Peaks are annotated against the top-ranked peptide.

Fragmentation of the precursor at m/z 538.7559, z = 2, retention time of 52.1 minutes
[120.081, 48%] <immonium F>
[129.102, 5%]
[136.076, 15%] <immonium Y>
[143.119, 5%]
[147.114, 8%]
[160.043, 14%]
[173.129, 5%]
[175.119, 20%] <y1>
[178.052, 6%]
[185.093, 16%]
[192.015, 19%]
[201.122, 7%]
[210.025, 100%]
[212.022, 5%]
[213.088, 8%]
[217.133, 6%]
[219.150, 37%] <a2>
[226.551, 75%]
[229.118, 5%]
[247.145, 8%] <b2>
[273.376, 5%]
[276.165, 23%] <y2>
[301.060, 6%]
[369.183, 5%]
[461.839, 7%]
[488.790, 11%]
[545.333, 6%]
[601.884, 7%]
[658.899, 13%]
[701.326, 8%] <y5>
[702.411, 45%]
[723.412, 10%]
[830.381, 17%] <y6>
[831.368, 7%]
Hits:
#1 FVEFYDTR, probability 95%
Modifications: none; Elemental formula: C51H69N11O15; Precursor error: -0.2 ppm; Matched intensity: 30%; Observed mass: 1075.497 Da

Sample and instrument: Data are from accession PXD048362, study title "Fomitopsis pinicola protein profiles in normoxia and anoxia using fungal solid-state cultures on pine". Sample: Fomitopsis pinicola. Digest: trypsin. The instrument in this experiment was Orbitrap Exploris 480.